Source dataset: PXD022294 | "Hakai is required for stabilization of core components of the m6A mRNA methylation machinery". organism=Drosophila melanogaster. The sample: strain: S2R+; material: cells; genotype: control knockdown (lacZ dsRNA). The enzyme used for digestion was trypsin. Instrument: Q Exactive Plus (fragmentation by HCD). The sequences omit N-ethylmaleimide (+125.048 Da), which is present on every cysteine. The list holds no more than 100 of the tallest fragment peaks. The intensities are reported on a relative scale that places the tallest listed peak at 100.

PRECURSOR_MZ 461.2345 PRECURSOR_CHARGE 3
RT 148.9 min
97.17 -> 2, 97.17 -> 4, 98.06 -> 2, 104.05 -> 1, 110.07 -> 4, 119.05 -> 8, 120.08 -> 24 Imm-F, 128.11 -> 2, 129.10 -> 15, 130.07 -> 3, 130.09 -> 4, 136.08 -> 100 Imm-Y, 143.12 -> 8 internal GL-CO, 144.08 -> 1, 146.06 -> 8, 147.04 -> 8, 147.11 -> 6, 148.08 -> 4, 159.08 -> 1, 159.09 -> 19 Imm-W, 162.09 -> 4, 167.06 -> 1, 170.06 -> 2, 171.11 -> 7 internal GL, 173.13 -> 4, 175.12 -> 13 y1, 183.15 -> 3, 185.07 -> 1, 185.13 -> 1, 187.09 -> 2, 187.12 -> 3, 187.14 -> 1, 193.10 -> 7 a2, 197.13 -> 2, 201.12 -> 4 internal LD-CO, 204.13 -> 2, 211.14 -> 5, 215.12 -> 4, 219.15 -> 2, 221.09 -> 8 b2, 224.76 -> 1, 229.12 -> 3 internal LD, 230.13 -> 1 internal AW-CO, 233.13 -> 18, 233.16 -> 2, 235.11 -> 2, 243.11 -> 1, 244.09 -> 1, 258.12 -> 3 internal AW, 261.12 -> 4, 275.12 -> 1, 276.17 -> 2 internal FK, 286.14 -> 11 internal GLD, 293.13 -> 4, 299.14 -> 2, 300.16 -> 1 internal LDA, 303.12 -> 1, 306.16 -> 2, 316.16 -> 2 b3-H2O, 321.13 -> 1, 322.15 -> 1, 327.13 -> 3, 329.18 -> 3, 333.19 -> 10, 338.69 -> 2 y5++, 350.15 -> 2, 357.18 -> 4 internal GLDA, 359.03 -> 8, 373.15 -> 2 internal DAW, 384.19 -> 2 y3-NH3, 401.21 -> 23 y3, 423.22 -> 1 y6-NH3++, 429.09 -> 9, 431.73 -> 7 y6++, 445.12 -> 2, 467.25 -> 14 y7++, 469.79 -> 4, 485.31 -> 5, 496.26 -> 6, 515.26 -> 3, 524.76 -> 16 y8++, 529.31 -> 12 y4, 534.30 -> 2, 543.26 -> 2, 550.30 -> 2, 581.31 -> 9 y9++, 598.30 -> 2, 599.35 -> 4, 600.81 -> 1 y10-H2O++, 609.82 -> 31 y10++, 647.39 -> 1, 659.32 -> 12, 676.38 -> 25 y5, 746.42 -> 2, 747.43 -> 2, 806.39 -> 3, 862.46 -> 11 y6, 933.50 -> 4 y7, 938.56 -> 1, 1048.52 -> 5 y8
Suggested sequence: YGLDAWFKPER
Reliability: confident
Alternatives: none found
Calculated monoisotopic mass: 1380.6826 Da; Precursor mass error: -0.7 ppm; Explained intensity: 61%; Backbone bonds with an ion: 9 of 10; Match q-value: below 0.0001; Observed mass: 1380.682 Da